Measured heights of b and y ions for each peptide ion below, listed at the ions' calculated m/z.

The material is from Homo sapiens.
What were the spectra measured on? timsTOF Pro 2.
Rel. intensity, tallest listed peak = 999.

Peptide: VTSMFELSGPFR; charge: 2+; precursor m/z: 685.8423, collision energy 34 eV
moz=288.155, rel=999, id=b3; moz=322.187, rel=306, id=y2; moz=419.196, rel=189, id=b4; moz=419.240, rel=180, id=y3; moz=476.262, rel=108, id=y4; moz=563.294, rel=477, id=y5;
moz=676.378, rel=504, id=y6; moz=805.420, rel=198, id=y7; moz=952.489, rel=450, id=y8; moz=1083.529, rel=396, id=y9; moz=1170.561, rel=90, id=y10; moz=1271.609, rel=441, id=y11

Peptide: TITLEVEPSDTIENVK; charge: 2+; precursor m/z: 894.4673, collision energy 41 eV
moz=215.139, rel=193, id=b2; moz=316.187, rel=537, id=b3; moz=360.224, rel=55, id=y3; moz=429.271, rel=42, id=b4; moz=489.267, rel=348, id=y4; moz=558.313, rel=877, id=b5;
moz=602.351, rel=46, id=y5; moz=657.382, rel=210, id=b6; moz=703.398, rel=134, id=y6; moz=786.424, rel=206, id=b7; moz=818.425, rel=118, id=y7; moz=883.477, rel=134, id=b8;
moz=905.457, rel=139, id=y8; moz=1002.510, rel=999, id=y9; moz=1085.536, rel=180, id=b10; moz=1131.553, rel=256, id=y10; moz=1186.584, rel=260, id=b11; moz=1230.621, rel=369, id=y11;
moz=1359.664, rel=357, id=y12; moz=1472.748, rel=143, id=y13; moz=1542.753, rel=46, id=b14; moz=1573.796, rel=126, id=y14

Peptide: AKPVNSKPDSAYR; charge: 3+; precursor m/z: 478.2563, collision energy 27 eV
moz=354.669, rel=739, id=y6 2+; moz=496.251, rel=239, id=y4; moz=519.254, rel=125, id=y9 2+; moz=568.788, rel=395, id=y10 2+; moz=611.278, rel=343, id=y5; moz=617.315, rel=999, id=y11 2+;
moz=708.331, rel=416, id=y6; moz=836.426, rel=125, id=y7; moz=1037.501, rel=270, id=y9

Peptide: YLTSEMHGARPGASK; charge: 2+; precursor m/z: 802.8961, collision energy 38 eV
moz=277.155, rel=611, id=b2; moz=378.202, rel=388, id=b3; moz=459.256, rel=373, id=y5; moz=465.234, rel=298, id=b4; moz=594.277, rel=328, id=b5; moz=615.357, rel=999, id=y6;
moz=686.394, rel=388, id=y7; moz=725.317, rel=209, id=b6; moz=743.416, rel=775, id=y8; moz=862.376, rel=164, id=b7; moz=880.475, rel=462, id=y9; moz=990.435, rel=701, id=b9;
moz=1011.515, rel=418, id=y10; moz=1140.558, rel=149, id=y11; moz=1146.536, rel=149, id=b10; moz=1227.590, rel=373, id=y12; moz=1328.638, rel=149, id=y13

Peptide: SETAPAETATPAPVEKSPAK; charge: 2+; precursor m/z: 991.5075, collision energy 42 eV
moz=315.203, rel=169, id=y3; moz=318.130, rel=576, id=b3; moz=389.167, rel=999, id=b4; moz=402.235, rel=745, id=y4; moz=486.219, rel=186, id=b5; moz=530.330, rel=186, id=y5;
moz=686.299, rel=390, id=b7; moz=855.493, rel=186, id=y8; moz=858.384, rel=169, id=b9; moz=959.432, rel=440, id=b10; moz=1023.583, rel=356, id=y10; moz=1124.631, rel=457, id=y11;
moz=1127.521, rel=779, id=b12; moz=1195.668, rel=762, id=y12; moz=1296.716, rel=203, id=y13; moz=1580.780, rel=796, id=b16; moz=1593.848, rel=169, id=y16

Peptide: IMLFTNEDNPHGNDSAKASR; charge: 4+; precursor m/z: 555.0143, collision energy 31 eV
moz=245.132, rel=287, id=b2; moz=333.188, rel=318, id=y3; moz=424.715, rel=101, id=y8 2+; moz=461.283, rel=279, id=y4; moz=521.755, rel=798, id=y10 2+; moz=532.320, rel=85, id=y5;
moz=570.281, rel=410, id=y11 2+; moz=619.352, rel=387, id=y6; moz=627.303, rel=310, id=y12 2+; moz=685.314, rel=999, id=b12 2+; moz=734.379, rel=426, id=y7; moz=749.337, rel=457, id=y14 2+;
moz=806.359, rel=85, id=y15 2+; moz=848.422, rel=85, id=y8; moz=856.883, rel=287, id=y16 2+; moz=905.444, rel=387, id=y9; moz=930.417, rel=310, id=y17 2+; moz=1042.502, rel=85, id=y10;
moz=1139.555, rel=380, id=y11; moz=1368.625, rel=85, id=y13

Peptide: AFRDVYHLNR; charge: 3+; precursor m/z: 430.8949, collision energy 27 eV
moz=270.156, rel=456, id=y4 2+; moz=289.162, rel=74, id=y2; moz=375.214, rel=221, id=b3; moz=402.246, rel=999, id=y3; moz=490.241, rel=644, id=b4; moz=539.305, rel=590, id=y4;
moz=589.309, rel=637, id=b5; moz=610.320, rel=168, id=y9 2+; moz=702.368, rel=396, id=y5; moz=752.373, rel=731, id=b6; moz=801.437, rel=141, id=y6; moz=889.432, rel=402, id=b7